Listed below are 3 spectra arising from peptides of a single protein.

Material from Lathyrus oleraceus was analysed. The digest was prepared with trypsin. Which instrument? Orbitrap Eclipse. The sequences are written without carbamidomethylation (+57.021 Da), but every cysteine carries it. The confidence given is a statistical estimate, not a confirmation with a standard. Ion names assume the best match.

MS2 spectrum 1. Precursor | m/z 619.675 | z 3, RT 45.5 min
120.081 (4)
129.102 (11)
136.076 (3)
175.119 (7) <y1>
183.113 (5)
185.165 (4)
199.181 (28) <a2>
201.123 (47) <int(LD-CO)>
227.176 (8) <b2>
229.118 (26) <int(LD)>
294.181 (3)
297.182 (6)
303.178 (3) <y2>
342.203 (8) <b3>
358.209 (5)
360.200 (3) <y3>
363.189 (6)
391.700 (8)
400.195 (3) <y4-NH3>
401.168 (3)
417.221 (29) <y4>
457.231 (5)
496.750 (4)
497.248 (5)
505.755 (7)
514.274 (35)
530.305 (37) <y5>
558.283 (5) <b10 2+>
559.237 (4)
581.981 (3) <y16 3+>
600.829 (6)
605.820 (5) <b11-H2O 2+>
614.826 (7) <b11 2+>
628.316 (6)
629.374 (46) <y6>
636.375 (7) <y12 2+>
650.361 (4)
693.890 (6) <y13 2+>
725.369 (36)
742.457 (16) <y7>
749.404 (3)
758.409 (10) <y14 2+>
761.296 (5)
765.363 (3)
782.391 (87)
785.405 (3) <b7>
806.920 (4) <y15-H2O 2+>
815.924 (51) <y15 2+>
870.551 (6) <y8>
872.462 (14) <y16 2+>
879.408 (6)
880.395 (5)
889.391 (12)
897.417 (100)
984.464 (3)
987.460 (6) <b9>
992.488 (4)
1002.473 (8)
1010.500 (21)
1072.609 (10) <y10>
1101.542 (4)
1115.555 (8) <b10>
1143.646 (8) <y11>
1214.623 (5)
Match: LLDEDKASDKIVLGGQR (confidence 99%)

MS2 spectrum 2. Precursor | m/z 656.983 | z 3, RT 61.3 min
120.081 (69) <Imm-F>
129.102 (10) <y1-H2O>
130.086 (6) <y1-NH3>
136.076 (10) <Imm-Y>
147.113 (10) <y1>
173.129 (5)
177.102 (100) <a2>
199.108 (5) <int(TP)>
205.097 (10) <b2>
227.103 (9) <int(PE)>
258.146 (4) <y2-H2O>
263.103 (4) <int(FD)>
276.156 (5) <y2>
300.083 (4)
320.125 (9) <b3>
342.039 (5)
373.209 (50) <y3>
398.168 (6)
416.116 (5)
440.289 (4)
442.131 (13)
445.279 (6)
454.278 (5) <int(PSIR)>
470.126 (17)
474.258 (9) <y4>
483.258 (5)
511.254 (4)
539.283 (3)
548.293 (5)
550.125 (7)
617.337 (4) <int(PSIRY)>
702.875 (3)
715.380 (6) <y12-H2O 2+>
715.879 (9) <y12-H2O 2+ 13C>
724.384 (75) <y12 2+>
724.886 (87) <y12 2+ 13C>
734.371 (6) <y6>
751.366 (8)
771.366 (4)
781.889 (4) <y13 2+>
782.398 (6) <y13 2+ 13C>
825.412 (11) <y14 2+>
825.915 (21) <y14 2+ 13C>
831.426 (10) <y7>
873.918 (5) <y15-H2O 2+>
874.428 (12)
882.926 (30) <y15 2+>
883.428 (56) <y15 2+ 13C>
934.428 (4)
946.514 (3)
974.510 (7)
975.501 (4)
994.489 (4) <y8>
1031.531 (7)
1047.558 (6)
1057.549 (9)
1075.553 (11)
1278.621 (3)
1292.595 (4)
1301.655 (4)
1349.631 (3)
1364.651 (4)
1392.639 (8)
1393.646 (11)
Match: GFDSDPSIRYPPYTPEK (confidence 99%)

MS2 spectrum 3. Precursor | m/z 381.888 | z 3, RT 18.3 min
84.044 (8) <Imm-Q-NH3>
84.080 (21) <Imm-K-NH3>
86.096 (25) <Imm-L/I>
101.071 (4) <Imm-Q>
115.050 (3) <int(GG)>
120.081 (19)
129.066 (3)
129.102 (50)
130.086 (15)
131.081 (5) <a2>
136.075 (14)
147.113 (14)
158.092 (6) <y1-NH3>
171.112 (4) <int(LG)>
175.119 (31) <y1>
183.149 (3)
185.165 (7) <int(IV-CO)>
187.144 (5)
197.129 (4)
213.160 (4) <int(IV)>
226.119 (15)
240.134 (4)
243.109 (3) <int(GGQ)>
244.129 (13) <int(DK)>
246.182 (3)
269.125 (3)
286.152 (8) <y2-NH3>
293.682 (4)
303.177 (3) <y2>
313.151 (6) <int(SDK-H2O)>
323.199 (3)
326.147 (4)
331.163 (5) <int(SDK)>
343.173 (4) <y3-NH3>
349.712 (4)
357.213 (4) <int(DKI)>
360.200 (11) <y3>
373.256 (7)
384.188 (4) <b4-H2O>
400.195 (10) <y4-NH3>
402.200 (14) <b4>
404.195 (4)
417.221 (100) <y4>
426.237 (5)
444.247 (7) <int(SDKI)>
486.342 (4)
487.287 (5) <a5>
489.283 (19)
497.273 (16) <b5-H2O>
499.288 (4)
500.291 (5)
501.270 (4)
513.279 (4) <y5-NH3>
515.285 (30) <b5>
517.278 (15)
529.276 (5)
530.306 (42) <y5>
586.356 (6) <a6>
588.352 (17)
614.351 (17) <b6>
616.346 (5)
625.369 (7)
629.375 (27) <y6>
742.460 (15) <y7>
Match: ASDKIVLGGQR (confidence 99%)

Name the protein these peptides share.
Aldehyde dehydrogenase (KIW84_071226, A0A9D4ZSW1, Pisum sativum).

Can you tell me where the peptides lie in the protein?
LLDEDKASDKIVLGGQR (367-383), ASDKIVLGGQR (373-383), GFDSDPSIRYPPYTPEK (506-522).

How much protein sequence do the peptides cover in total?
34 of the 546 residues, or 6%.